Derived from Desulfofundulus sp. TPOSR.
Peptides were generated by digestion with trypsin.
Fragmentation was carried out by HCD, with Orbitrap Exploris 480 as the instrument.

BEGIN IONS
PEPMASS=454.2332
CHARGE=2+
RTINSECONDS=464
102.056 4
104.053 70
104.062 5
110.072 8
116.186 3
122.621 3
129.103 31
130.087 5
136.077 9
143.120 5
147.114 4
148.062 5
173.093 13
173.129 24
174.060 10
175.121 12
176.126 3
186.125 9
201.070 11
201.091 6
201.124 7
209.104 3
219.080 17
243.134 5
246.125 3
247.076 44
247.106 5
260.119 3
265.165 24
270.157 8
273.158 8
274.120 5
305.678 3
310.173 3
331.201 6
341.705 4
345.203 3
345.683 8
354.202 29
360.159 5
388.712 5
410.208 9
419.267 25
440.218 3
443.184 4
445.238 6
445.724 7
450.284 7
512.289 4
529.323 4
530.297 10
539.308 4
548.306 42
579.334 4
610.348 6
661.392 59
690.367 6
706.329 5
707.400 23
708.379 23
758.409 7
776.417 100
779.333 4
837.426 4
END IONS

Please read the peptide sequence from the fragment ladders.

The precursor appears at m/z 454.2332 with charge 2+; its neutral mass is 906.452 Da.

Reading from the C-terminal end, the y series starts at water plus a proton (19.018):
y1 147.114: +128.096 = K
y(n) 419.267: +272.153 = a gap of unknown composition
y(n) 548.306: +129.039 = E
y(n) 661.392: +113.086 = L/I
y(n) 776.417: +115.025 = D
Between the last y ion and the whole peptide (MH+): 131.04 = M

Here is the b series, read from the N-terminus and starting from a proton (1.007):
b2 247.076: +246.069 = a gap that could be D + M
b3 360.159: +113.083 = L/I

What the steps support is MDLE[272.153]K; they leave the rest open. Leu and Ile weigh the same, so both are written L.

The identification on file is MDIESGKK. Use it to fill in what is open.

272.153 = SGK (calculated 272.148)
The peptide's calculated mass is 906.448 Da.

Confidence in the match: 99%
Annotation:
m/z 776.42: y7
m/z 104.05: M immonium
m/z 661.39: y6
m/z 247.08: b2
m/z 548.31: y5
m/z 129.10: y1-18
m/z 419.27: y4
m/z 219.08: a2
m/z 530.30: y5-18
m/z 186.13: internal GK
m/z 273.16: internal SGK
m/z 445.72: prec-17(2+)
m/z 758.41: y7-18
m/z 331.20: y6(2+)
m/z 130.09: y1-17
m/z 243.13: internal IE
m/z 388.71: y7(2+)
m/z 360.16: b3
m/z 147.11: y1
m/z 102.06: E immonium